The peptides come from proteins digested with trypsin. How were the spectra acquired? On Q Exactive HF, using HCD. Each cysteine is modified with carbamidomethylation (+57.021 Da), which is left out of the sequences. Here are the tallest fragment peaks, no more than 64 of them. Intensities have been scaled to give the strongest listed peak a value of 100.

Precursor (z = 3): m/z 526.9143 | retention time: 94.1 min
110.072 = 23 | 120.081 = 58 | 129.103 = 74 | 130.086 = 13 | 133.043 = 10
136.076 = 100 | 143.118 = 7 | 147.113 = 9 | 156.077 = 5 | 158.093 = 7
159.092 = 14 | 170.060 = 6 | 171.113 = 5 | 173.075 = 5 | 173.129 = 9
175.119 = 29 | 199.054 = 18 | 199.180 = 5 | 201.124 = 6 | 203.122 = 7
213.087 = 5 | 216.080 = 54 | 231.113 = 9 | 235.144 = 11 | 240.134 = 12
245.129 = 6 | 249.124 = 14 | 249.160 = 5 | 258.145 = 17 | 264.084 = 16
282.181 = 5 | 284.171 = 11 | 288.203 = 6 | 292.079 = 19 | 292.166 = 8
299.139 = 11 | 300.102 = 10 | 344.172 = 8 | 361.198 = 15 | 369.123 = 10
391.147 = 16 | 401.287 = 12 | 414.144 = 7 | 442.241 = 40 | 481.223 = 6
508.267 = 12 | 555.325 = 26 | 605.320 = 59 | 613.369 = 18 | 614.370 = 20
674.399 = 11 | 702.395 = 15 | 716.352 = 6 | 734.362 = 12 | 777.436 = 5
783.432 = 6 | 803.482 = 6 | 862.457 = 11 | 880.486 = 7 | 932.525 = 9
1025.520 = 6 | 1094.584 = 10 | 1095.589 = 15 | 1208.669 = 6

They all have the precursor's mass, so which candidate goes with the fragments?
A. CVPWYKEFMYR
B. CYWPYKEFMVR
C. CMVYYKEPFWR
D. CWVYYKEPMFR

C

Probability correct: 99%
Interpreted peaks: 175.119 = y1; 361.198 = y2; 508.267 = y3; 605.320 = y4; 734.362 = y5; 862.457 = y6; 1025.520 = y7; 292.079 = b2; 391.147 = b3; 158.093 = y1-17; 344.172 = y2-17; 716.352 = y5-18; 133.043 = a1; 264.084 = a2; 120.081 = imm F; 136.076 = imm Y; 159.092 = imm W